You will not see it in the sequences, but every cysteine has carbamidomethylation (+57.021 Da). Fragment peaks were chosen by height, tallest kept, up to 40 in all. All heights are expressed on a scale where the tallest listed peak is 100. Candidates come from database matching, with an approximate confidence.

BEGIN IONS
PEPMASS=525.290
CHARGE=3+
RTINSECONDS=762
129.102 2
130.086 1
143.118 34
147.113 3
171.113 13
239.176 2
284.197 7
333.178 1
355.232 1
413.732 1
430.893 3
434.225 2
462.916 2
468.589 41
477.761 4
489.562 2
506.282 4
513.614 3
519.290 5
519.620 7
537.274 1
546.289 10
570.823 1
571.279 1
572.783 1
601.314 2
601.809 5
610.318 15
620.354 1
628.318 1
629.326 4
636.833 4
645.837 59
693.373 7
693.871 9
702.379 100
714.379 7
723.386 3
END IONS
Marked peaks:
- y12(2+), 702.379
- y11(2+), 645.837
- y12(3+), 468.589
- a2, 143.118
- y10(2+), 610.318
- b2, 171.113
- y9(2+), 546.289
- y12-NH3(2+), 693.871
- b13(2+), 714.379
- parent-NH3(3+), 519.620
- y12-H2O(2+), 693.373
- b3, 284.197
- parent-H2O(3+), 519.290
- y10-NH3(2+), 601.809
- y8(2+), 477.761
- y13(3+), 506.282
- y11-H2O(2+), 636.833
- y11(3+), 430.893
- y1, 147.113
- y10-H2O(2+), 601.314
- y1-H2O, 129.102
- y4, 434.225
- b6, 620.354
- b4, 355.232
- y1-NH3, 130.086
- y5, 571.279
- y3, 333.178
- b10(2+), 570.823
- y7(2+), 413.732
Rank 1: GILAQHQRVHTGEK
ID confidence: confident
Measured neutral mass: 1572.848 Da

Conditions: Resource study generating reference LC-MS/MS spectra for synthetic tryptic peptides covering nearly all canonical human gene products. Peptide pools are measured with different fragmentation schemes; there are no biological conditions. Recorded for this sample: run type: standard. The fragmentation method was HCD. No biological sample was used; the peptides were synthesised.